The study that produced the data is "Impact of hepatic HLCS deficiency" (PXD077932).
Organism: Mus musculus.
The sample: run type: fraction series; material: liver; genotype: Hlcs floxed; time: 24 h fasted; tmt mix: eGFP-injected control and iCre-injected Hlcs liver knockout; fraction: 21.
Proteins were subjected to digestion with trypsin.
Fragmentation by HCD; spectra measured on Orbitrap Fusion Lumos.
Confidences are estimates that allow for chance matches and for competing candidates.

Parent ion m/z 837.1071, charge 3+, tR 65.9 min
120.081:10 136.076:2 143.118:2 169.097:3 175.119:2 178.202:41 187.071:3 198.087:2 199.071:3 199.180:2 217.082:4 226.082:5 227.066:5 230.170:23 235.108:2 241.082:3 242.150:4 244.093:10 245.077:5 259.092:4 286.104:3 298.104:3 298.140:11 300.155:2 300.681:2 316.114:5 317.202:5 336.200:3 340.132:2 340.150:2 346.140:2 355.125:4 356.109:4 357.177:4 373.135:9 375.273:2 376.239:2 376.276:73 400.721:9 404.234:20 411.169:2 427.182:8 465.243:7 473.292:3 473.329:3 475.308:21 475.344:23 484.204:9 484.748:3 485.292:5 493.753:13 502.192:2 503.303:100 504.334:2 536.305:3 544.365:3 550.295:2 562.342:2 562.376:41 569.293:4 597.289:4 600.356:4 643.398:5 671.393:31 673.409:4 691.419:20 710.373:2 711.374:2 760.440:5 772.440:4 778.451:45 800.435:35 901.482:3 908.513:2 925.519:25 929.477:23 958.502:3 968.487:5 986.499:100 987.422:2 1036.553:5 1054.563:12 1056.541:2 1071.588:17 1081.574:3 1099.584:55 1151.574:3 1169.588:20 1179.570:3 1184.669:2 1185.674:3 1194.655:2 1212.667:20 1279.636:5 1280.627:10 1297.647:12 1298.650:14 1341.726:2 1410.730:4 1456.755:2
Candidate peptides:
- [+229.1629]-SSVPAEEGLIQDEFSESVK[+229.1629] | very strong
Elemental formula: C104[13C]8H179N23[15N]2O39
Calculated mass: 2508.3001 Da
Share of listed intensity explained: 86%
Cleavages seen: 18 of 18
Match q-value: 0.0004
Measured neutral mass: 2508.299 Da
Order not fixed by the main ion series: none
Identified fragments:
986.499 → b8
503.303 → b3
376.276 → y1
1099.584 → b9
778.451 → y5
562.376 → y3
800.435 → b6
671.393 → b5
925.519 → y6
929.477 → b7
230.170 → whole tag
475.344 → y2
475.308 → a3
691.419 → y4
1169.588 → y8
404.234 → b2
1212.667 → b10
1071.588 → a9
1298.650 → y9 13C
1054.563 → y7
1297.647 → y9
298.140 → internal PAE
120.081 → immonium F
244.093 → internal QD
1280.627 → y9-NH3
373.135 → internal QDE
484.204 → internal PAEEG
427.182 → internal PAEE
760.440 → y5-H2O
485.292 → b3-H2O
968.487 → b8-H2O
317.202 → b1
1036.553 → y7-H2O
227.066 → internal DE-H2O
316.114 → internal EEG
1279.636 → y9-H2O
245.077 → internal DE
643.398 → a5
355.125 → internal QDE-H2O
357.177 → internal IQD
242.150 → internal IQ
259.092 → internal EE
217.082 → internal SE
597.289 → internal PAEEGL
1410.730 → y10
673.409 → y4-H2O
600.356 → b4
772.440 → a6
169.097 → internal PA
901.482 → a7
241.082 → internal EE-H2O
544.365 → y3-H2O
199.071 → internal SE-H2O
1185.674 → a10 13C
958.502 → a8
1081.574 → b9-H2O
187.071 → internal EG
298.104 → internal EEG-H2O
1151.574 → y8-H2O
1184.669 → a10
376.239 → a2
235.108 → internal FS
1194.655 → b10-H2O
300.155 → internal EGL